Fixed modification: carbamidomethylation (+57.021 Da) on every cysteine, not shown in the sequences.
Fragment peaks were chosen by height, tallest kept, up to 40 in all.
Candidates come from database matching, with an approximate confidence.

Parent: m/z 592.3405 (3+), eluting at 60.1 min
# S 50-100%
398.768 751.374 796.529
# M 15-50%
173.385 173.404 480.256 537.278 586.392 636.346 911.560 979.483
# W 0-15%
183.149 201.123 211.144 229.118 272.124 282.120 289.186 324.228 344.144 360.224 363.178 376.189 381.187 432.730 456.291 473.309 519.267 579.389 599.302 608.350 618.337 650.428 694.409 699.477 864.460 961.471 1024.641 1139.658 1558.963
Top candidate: GHSVVGVDIDPILLAAAK (near certain, 99%)
Mods: none
Theoretical neutral mass: 1773.9989 Da
Explained intensity: 91%
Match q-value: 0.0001
Taxon: Ferrimicrobium acidiphilum
Neutral mass: 1774.000 Da
Order not fixed by the main ion series: G1-S3, A16-K18
Matched peaks: 289.186 is y3 | 360.224 is y4 | 473.309 is y5 | 586.392 is y6 | 699.477 is y7 | 796.529 is y8 | 398.768 is y8^2 | 911.560 is y9 | 1024.641 is y10 | 1139.658 is y11 | 282.120 is b3 | 381.187 is b4 | 480.256 is b5 | 537.278 is b6 | 636.346 is b7 | 751.374 is b8 | 376.189 is b8^2 | 864.460 is b9 | 432.730 is b9^2 | 979.483 is b10 | 201.123 is y2-NH3 | 363.178 is b4-H2O | 519.267 is b6-H2O | 618.337 is b7-H2O | 961.471 is b10-H2O | 608.350 is a7 | 183.149 is int. PI-CO | 211.144 is int. PI | 229.118 is int. DI | 272.124 is int. GVD | 324.228 is int. PIL | 344.144 is int. DID | 579.389 is int. PILLAA

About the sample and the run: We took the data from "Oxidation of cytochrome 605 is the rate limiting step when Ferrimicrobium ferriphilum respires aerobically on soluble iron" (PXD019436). Sample organism: Ferrimicrobium acidiphilum DSM 19497. Recorded for this sample: run type: fraction series; strain: DSM 19497; material: cells; fraction: basic reverse phase fraction 12. The peptides come from proteins digested with trypsin. Acquired on Orbitrap Fusion with HCD.